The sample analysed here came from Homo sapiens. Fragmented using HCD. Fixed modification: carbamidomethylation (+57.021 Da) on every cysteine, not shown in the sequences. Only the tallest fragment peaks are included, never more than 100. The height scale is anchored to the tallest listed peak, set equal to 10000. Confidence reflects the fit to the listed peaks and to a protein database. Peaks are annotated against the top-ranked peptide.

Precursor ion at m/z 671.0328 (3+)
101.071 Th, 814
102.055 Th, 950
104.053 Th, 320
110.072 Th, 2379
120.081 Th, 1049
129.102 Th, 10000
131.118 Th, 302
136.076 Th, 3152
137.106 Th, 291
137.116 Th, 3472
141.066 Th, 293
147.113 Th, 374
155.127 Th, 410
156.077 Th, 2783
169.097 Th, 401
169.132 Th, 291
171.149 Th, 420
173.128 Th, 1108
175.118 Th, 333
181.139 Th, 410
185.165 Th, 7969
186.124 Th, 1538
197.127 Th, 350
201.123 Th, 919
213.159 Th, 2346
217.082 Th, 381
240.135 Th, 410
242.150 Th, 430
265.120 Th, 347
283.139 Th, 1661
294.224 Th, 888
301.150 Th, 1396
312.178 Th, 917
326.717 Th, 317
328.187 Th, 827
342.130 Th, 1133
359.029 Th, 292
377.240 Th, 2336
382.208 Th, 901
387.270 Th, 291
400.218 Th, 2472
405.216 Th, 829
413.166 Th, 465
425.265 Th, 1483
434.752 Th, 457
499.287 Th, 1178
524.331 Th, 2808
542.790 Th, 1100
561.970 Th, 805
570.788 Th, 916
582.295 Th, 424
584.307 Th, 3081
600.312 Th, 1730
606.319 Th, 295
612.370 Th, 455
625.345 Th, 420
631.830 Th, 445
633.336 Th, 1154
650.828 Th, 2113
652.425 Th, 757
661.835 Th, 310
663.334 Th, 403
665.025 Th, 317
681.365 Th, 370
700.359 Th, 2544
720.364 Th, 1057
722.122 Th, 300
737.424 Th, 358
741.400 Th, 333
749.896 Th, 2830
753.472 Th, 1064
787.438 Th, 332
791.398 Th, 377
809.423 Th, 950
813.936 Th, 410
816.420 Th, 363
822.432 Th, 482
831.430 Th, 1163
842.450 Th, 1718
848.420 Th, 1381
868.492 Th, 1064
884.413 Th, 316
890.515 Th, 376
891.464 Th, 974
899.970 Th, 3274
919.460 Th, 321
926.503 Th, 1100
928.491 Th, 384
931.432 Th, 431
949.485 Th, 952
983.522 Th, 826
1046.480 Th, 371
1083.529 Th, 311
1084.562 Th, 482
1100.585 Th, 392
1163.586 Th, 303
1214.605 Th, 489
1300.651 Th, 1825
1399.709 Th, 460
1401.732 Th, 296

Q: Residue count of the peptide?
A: It contains 18 residues.

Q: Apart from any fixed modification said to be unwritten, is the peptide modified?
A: Yep: deamidation on N11.

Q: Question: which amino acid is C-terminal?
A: H = histidine.

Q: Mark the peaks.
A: {"imm(E)": 102.055, "imm(H)": 110.072, "y1": 156.077, "a2": 185.165, "int GK": 186.124, "b2": 213.159, "int SE": 217.082, "int DGK": 301.150, "y2": 312.178, "y5^2": 326.717, "b3": 328.187, "y6^2": 377.240, "int VDGK": 400.218, "y3": 425.265, "y7^2": 434.752, "y4": 524.331, "y9^2": 542.790, "y15^3": 561.970, "y16^3": 600.312, "b6": 612.370, "y17^3": 633.336, "y11^2": 650.828, "y5": 652.425, "prec-H2O^3": 665.025, "y12^2": 700.359, "y13^2": 749.896, "y6": 753.472, "y14^2": 813.936, "y15^2": 842.450, "y7": 868.492, "y16-NH3^2": 891.464, "y16^2": 899.970, "y17^2": 949.485, "y8": 983.522, "y9": 1084.562, "y11": 1300.651, "y12": 1399.709}

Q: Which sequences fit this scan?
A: IVDGKVVSETN(+0.98)DTKVLRH
How sure: 99%